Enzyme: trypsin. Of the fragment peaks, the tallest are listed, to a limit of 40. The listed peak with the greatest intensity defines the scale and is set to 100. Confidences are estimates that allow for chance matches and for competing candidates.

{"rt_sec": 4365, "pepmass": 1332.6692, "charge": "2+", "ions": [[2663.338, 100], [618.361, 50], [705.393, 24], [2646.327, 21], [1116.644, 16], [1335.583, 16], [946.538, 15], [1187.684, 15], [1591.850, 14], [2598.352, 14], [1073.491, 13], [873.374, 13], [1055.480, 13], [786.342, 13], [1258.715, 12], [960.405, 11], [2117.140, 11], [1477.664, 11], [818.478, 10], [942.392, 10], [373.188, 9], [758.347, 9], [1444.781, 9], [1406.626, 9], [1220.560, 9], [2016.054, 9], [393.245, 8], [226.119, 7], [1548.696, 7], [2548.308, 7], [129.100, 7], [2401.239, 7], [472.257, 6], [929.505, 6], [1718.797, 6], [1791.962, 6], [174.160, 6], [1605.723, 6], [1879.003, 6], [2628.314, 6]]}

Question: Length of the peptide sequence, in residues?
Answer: 25 residues long.

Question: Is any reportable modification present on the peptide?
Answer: Nope.

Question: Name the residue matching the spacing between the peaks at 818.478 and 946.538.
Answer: With a residue mass of 128.059, glutamine (Q) matches the gap of 128.060.

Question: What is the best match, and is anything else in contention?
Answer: DFLGDTHSSIFDAAAGIQLSPQFVK - very strong, 99%

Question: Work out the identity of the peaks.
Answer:
| m/z | ion |
|---|---|
| 618.361 | y5 |
| 705.393 | y6 |
| 1116.644 | y10 |
| 1335.583 | b12 |
| 946.538 | y8 |
| 1187.684 | y11 |
| 1591.850 | y15 |
| 1073.491 | b10 |
| 873.374 | b8 |
| 1055.480 | b10-H2O |
| 786.342 | b7 |
| 1258.715 | y12 |
| 960.405 | b9 |
| 1477.664 | b14 |
| 818.478 | y7 |
| 942.392 | b9-H2O |
| 373.188 | int PQF |
| 758.347 | a7 |
| 1444.781 | y14 |
| 1406.626 | b13 |
| 1220.560 | b11 |
| 2016.054 | y19 |
| 226.119 | int PQ |
| 1548.696 | b15 |
| 472.257 | int PQFV |
| 929.505 | y8-NH3 |
| 1718.797 | b17 |
| 1791.962 | y17 |
| 1605.723 | b16 |
| 1879.003 | y18 |

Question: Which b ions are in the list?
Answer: b7, b8, b9, b10, b11, b12, b13, b14, b15, b16 and b17.

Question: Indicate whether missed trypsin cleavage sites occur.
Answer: Count: 0.

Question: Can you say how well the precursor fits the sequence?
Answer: The computed m/z is 1332.6688; the error is therefore +0.3 ppm.